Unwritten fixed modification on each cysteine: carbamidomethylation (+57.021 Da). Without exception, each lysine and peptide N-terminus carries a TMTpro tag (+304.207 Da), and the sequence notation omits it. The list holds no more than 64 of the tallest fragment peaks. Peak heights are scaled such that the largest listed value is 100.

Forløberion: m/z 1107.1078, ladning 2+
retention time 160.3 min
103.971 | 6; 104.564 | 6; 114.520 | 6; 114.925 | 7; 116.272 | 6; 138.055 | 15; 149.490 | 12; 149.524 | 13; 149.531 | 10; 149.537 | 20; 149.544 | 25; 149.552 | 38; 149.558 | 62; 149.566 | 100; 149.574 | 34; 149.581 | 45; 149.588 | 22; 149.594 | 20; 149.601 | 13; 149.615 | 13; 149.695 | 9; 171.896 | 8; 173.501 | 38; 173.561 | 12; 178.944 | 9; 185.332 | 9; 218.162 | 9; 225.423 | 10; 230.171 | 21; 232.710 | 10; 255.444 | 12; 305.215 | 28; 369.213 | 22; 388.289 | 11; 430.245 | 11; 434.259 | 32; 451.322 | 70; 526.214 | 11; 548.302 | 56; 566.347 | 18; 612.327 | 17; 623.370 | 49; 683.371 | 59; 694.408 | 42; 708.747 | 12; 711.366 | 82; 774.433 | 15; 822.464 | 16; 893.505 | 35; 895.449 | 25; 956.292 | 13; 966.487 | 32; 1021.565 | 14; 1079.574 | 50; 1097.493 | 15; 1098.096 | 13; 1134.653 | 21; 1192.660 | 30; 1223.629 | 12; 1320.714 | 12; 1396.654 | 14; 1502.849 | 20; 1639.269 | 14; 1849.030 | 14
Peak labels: 451.322 (y1+ +K), 566.347 (y2+ +D), 623.370 (y3+ +G), 694.408 (y4+ +A), 822.464 (y5+ +Q), 893.505 (y6+ +A), 1021.565 (y7+ +Q), 1134.653 (y8+ +L), 1502.849 (y12+), 434.259 (b1+ +E), 548.302 (b2+ +N), 711.366 (b3+ +Y), 895.449 (b5+ +PS), 966.487 (b6+ +A), 1079.574 (b7+ +I), 1192.660 (b8+ +L), 1320.714 (b9+ +Q), 683.371 (a3+), 1098.096 (precursor-H2O++), 369.213 (internal PSAI), 305.215 (tag ion)
Peptide matches: {"ENYPSAILQAQAGDK": 0.99}
Modified residues: only the fixed ones
Chemical formula: C85[13C]14H159N21[15N]4O31
Theoretical neutral mass: 2212.1985 Da
Precursor mass error: +1.2 ppm
Matched intensity: 48%
Bond coverage: 13 of 14
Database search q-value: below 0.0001
Protein: Plasminogen activator inhibitor 2, macrophage (Serpinb2, P12388)
Position in protein: 88-102
Measured neutral mass: 2212.201 Da
Stretches of unproven order: P4-S5

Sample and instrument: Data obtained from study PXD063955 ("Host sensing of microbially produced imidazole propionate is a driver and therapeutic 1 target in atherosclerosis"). This one is from Mus musculus. The proteins underwent trypsin digestion. Fragmentation by HCD; spectra measured on Orbitrap Fusion.